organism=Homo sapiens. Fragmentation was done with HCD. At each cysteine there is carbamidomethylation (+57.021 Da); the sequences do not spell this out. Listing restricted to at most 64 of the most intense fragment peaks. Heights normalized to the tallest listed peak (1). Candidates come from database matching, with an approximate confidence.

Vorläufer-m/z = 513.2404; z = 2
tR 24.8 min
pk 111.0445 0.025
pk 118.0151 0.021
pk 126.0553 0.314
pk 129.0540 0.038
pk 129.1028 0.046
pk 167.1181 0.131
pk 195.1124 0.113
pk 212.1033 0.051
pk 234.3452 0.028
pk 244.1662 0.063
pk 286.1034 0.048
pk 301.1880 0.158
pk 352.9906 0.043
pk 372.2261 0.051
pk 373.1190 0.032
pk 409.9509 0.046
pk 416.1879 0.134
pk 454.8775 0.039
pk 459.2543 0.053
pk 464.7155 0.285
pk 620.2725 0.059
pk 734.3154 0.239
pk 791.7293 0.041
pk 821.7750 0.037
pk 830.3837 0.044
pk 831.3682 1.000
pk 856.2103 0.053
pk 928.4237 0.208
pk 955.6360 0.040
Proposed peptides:
* PPPN[Deamidated]CSAGPK [99%]
Formula: C43H68N12O15S | Calculated monoisotopic mass: 1024.4648 Da | Precursor error: +1.4 ppm | Intensity explained: 73% | Measured neutral mass: 1024.466 Da | Order not shown by the fragments: N4-C5, P9-K10
Marked peaks:
m/z 129.1028: y1-H2O
m/z 167.1181: a2
m/z 195.1124: b2
m/z 244.1662: y2
m/z 301.1880: y3
m/z 372.2261: y4
m/z 373.1190: int PN[Deamidated]C
m/z 416.1879: y8 2+
m/z 459.2543: y5
m/z 464.7155: y9 2+
m/z 734.3154: y7
m/z 831.3682: y8
m/z 928.4237: y9